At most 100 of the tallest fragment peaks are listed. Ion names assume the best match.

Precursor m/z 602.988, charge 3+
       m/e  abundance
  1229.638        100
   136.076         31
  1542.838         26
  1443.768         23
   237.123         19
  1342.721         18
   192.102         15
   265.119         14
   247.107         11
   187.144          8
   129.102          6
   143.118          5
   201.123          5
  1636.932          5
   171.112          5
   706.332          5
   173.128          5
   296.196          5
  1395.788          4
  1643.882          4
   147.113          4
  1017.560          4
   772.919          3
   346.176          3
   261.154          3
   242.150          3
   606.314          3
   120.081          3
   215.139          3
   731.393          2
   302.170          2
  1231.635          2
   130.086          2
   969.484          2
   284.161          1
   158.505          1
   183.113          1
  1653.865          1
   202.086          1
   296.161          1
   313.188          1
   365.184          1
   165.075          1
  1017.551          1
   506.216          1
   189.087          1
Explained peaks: 147.113 [y1 +K]; 261.154 [y2 +N]; 731.393 [y6]; 1017.560 [y9 +GTK]; 1229.638 [y11 +PD]; 1342.721 [y12 +L]; 1443.768 [y13 +T]; 1542.838 [y14 +V]; 1643.882 [y15 +T]; 265.119 [b2 +YT]; 129.102 [y1-H2O]; 130.086 [y1-NH3]; 606.314 [y11-H2O++]; 247.107 [b2-H2O]; 346.176 [b3-H2O]; 237.123 [a2]; 173.128 [internal-TV-CO]; 183.113 [internal-TV-H2O]; 187.144 [internal-TL-CO]; 201.123 [internal-TV]; 215.139 [internal-TL]; 284.161 [internal-TVT-H2O]; 302.170 [internal-TVT]; 136.076 [immonium Y]
Possible peptides:
  YTVTLPDGTKVEELNK	firm
Modifications: none
Calculated monoisotopic mass: 1805.9411 Da
Protein: Protein YdgH (ydgH, P76177)
Residues: 238-253
Species: Escherichia coli
Order not fixed by the main ion series: P6-D7, G8-K10, V11-L14

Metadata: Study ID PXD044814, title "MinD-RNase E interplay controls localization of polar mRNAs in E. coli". Species of origin: Escherichia coli. Sample conditions: strain: chi1488 (minicell-producing); material: minicells (cell poles); extract: anti-GFP pull-down of MS2-GFP-bound RNA, on-bead tryptic digest. Proteolysis: trypsin. The mass spectrometer was Q Exactive Plus. Processing: isotope clusters collapsed and converted to charge 1; other peaks left as measured.